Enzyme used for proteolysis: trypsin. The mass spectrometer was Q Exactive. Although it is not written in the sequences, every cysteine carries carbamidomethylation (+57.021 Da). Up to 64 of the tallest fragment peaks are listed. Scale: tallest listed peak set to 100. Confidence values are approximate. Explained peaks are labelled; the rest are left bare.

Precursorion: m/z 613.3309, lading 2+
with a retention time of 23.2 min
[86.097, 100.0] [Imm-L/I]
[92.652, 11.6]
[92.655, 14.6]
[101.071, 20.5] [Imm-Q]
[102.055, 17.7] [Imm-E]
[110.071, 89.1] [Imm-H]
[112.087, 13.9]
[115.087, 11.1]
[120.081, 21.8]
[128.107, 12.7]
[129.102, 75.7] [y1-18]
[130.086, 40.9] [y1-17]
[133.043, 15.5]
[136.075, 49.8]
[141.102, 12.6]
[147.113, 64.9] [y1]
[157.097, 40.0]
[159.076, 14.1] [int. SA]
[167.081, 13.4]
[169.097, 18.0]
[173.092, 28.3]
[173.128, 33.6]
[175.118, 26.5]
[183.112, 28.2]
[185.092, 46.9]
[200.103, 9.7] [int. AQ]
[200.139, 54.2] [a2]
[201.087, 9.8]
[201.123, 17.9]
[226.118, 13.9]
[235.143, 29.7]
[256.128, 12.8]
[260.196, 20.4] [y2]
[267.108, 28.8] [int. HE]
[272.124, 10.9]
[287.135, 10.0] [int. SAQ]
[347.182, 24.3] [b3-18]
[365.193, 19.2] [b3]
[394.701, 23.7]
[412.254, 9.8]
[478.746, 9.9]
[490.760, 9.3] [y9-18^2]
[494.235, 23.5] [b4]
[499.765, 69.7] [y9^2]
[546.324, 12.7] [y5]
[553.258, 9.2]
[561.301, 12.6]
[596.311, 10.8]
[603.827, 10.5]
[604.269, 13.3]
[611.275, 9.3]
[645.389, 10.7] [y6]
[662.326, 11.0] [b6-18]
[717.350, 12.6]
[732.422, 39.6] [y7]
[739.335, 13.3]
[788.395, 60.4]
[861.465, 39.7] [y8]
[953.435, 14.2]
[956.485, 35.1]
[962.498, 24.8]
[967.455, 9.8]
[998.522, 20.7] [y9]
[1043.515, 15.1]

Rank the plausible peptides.
NIHESVSAQIK (high)

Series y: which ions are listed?
y1, y2, y5, y6, y7, y8 and y9.

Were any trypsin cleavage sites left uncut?
Missed cleavages: none.

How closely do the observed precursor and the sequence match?
The calculated m/z equals 613.3304; accordingly, the error equals +0.8 ppm.